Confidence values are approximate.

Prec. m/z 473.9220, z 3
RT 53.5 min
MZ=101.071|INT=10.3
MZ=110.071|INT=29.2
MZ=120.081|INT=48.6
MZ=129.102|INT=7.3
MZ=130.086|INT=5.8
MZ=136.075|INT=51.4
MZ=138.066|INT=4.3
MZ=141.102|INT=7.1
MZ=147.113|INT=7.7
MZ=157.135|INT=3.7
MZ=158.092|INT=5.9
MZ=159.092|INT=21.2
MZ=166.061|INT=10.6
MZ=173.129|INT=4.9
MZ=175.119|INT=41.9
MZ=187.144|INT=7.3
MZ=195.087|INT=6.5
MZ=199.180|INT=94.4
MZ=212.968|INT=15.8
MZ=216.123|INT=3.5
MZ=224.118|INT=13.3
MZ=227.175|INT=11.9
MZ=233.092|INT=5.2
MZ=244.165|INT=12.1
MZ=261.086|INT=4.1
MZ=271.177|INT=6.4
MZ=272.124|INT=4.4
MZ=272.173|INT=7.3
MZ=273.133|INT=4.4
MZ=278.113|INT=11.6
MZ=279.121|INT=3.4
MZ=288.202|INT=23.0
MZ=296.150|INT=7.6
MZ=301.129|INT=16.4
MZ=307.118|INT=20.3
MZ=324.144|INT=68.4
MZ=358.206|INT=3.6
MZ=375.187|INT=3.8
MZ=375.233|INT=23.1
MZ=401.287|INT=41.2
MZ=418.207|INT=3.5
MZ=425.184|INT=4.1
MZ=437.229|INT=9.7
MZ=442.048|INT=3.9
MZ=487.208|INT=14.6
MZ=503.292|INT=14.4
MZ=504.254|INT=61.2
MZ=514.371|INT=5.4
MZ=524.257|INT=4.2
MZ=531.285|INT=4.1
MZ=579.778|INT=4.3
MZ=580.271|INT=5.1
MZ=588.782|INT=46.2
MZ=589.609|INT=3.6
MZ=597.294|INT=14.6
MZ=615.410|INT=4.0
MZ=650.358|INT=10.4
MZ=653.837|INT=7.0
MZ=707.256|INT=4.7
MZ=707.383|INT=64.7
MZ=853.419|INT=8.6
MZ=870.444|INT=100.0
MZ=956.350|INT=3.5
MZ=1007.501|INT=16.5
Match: LIWHYGFQSLR 0.99
Formula: C69H98N18O15 | Precursor error: -1.2 ppm | Intensity explained: 76% | Cleavages seen: 10 of 10 | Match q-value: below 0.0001 | Measured neutral mass: 1418.744 Da | Residues the ladder does not order: none
Peak assignments:
  175.119 y1+
  288.202 y2+
  375.233 y3+
  503.292 y4+
  650.358 y5+
  707.383 y6+
  870.444 y7+
  1007.501 y8+
  504.254 y8++
  597.294 y9++
  653.837 y10++
  227.175 b2+
  158.092 y1-NH3+
  271.177 y2-NH3+
  358.206 y3-NH3+
  853.419 y7-NH3+
  588.782 y9-NH3++
  199.180 a2+
  273.133 internal-HY-CO
  296.150 internal-WH-CO
  301.129 internal-HY
  324.144 internal-WH
  437.229 internal-IWH
  487.208 internal-WHY
  101.071 imm Q
  110.071 imm H
  120.081 imm F
  136.075 imm Y
  159.092 imm W

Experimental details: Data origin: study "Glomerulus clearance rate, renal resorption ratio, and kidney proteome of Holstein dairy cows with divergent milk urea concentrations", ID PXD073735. The analysed material came from Bos taurus. Protease: trypsin. Acquisition was done on Q Exactive HF.